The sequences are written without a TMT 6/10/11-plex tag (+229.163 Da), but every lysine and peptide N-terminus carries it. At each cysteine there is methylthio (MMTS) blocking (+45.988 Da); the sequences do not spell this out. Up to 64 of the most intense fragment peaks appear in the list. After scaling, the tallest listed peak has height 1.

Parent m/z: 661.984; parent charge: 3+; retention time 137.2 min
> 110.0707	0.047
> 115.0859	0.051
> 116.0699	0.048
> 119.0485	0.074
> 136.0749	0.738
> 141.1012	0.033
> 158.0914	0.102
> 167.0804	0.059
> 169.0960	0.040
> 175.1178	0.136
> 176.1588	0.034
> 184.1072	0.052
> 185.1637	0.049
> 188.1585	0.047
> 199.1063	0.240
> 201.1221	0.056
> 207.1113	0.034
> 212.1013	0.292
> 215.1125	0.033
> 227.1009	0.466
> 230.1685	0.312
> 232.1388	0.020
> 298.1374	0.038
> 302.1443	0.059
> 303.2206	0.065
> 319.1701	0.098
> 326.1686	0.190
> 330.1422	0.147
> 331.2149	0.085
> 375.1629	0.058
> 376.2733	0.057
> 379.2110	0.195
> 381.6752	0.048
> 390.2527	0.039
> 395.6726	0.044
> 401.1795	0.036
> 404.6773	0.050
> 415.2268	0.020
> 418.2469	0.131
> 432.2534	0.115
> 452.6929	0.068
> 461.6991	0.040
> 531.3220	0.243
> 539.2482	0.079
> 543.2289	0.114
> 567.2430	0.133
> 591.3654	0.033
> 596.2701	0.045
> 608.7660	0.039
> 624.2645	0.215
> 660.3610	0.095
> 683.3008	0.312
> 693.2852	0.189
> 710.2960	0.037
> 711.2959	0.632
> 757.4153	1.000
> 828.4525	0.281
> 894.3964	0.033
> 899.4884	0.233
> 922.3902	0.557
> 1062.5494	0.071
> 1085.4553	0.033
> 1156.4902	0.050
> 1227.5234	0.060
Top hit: TSCGSPNYAAPEVISGR (confident)
Matched intensity: 87%
Backbone bonds with an ion: 15 of 16
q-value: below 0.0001
Precursor neutral mass: 1982.930 Da
Peak assignments:
> 110.0707	0.047 unassigned
> 115.0859	0.051 unassigned
> 116.0699	0.048 unassigned
> 119.0485	0.074 unassigned
> 136.0749	0.738 imm. Y
> 141.1012	0.033 internal AP-CO
> 158.0914	0.102 y1-NH3
> 167.0804	0.059 unassigned
> 169.0960	0.040 internal AP
> 175.1178	0.136 y1
> 176.1588	0.034 unassigned
> 184.1072	0.052 internal PN-CO
> 185.1637	0.049 unassigned
> 188.1585	0.047 unassigned
> 199.1063	0.240 internal PE-CO
> 201.1221	0.056 internal IS
> 207.1113	0.034 unassigned
> 212.1013	0.292 internal PN
> 215.1125	0.033 y2-NH3
> 227.1009	0.466 internal PE
> 230.1685	0.312 cleaved tag
> 232.1388	0.020 y2
> 298.1374	0.038 internal APE
> 302.1443	0.059 y3-NH3
> 303.2206	0.065 a1
> 319.1701	0.098 y3
> 326.1686	0.190 internal PEV
> 330.1422	0.147 unassigned
> 331.2149	0.085 b1
> 375.1629	0.058 internal PNY
> 376.2733	0.057 unassigned
> 379.2110	0.195 y7++
> 381.6752	0.048 unassigned
> 390.2527	0.039 a2
> 395.6726	0.044 unassigned
> 401.1795	0.036 unassigned
> 404.6773	0.050 unassigned
> 415.2268	0.020 y4-NH3
> 418.2469	0.131 b2
> 432.2534	0.115 y4
> 452.6929	0.068 unassigned
> 461.6991	0.040 unassigned
> 531.3220	0.243 y5
> 539.2482	0.079 a3
> 543.2289	0.114 unassigned
> 567.2430	0.133 b3
> 591.3654	0.033 unassigned
> 596.2701	0.045 a4
> 608.7660	0.039 unassigned
> 624.2645	0.215 b4
> 660.3610	0.095 y6
> 683.3008	0.312 a5
> 693.2852	0.189 b5-H2O
> 710.2960	0.037 unassigned
> 711.2959	0.632 b5
> 757.4153	1.000 y7
> 828.4525	0.281 y8
> 894.3964	0.033 a7
> 899.4884	0.233 y9
> 922.3902	0.557 b7
> 1062.5494	0.071 y10
> 1085.4553	0.033 b8
> 1156.4902	0.050 b9
> 1227.5234	0.060 b10

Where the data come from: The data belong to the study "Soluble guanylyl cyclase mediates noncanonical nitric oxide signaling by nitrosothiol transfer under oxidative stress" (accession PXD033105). Species listed for the study: Mus musculus and Rattus norvegicus. Digest: trypsin. Note that the instrument was Q Exactive HF.